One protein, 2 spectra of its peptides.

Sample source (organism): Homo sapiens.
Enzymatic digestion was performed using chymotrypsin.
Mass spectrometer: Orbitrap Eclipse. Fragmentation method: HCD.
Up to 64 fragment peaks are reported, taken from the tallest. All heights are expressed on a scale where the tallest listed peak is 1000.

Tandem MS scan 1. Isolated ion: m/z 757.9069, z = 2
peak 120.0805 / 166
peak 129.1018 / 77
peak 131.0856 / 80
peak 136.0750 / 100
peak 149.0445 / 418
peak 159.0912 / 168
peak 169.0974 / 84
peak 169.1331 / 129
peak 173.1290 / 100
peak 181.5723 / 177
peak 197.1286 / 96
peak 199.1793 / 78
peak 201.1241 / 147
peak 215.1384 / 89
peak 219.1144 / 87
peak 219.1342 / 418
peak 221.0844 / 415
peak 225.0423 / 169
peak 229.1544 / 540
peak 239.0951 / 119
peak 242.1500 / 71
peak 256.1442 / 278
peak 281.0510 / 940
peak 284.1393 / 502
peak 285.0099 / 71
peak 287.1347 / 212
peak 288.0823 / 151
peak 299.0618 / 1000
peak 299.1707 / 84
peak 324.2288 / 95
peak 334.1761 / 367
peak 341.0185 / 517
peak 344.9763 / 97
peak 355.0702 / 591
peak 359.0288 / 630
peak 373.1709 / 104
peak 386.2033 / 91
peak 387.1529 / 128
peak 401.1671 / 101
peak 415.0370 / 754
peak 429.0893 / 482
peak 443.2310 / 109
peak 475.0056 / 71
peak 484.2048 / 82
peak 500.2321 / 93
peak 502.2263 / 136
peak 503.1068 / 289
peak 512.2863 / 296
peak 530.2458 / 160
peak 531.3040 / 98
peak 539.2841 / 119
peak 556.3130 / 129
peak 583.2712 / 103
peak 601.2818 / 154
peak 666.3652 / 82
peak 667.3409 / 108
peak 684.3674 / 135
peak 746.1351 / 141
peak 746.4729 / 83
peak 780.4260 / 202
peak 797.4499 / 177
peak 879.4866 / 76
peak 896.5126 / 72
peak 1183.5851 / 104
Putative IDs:
* TANVGIQIVGDDLTV	0.99
Marked peaks: {"y2 +TV": 219.13, "b3 +TAN": 287.13, "b4 +V": 386.20, "b5 +G": 443.23, "b6 +I": 556.31, "b7 +Q": 684.37, "b8 +I": 797.45, "b9 +V": 896.51, "b12 +GDD": 1183.59, "y2-H2O": 201.12, "y6-H2O": 601.28, "b6-NH3": 539.28, "b7-H2O": 666.37, "b7-NH3": 667.34, "b8-NH3": 780.43, "b9-NH3": 879.49}

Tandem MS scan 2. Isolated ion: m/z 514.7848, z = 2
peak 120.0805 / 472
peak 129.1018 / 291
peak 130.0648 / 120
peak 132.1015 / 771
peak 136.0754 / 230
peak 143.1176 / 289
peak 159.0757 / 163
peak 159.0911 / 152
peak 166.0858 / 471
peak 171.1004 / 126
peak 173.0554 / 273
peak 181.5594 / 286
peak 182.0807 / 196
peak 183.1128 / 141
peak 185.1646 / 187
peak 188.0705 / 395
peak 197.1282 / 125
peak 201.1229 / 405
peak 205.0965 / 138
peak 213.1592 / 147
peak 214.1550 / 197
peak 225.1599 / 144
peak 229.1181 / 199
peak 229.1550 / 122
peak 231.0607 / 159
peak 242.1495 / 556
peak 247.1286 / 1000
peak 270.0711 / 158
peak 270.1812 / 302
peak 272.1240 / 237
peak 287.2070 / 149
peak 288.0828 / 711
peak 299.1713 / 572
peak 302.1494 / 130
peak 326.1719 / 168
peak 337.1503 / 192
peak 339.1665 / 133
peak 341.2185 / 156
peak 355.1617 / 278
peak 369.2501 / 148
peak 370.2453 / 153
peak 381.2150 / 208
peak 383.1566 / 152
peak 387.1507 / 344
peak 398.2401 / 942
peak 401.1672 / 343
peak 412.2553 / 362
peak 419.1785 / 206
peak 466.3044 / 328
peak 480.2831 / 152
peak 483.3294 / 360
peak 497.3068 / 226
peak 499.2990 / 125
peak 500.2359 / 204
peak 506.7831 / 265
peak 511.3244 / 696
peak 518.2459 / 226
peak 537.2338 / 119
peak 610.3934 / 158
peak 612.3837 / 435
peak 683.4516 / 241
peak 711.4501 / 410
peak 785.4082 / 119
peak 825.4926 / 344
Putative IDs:
* VGIQIVGDDL	0.99
Marked peaks: {"y1 +L": 132.10, "y2 +D": 247.13, "y4 +GD": 419.18, "y5 +V": 518.25, "b3 +VGI": 270.18, "b4 +Q": 398.24, "b5 +I": 511.32, "b6 +V": 610.39, "y2-H2O": 229.12, "y4-H2O": 401.17, "y5-H2O": 500.24, "b4-NH3": 381.22, "a2": 129.10, "a4": 370.25, "a5": 483.33, "internal VGD": 272.12, "internal GDD": 288.08, "internal GIQ": 299.17, "internal QIV": 341.22, "internal VGDD": 387.15, "internal GIQI": 412.26}

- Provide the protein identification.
  Gamma-enolase (ENO2, P09104).

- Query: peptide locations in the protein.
  TANVGIQIVGDDLTV (308-322), VGIQIVGDDL (311-320).

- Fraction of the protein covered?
  Sequence coverage is 3% (15 of 434 residues).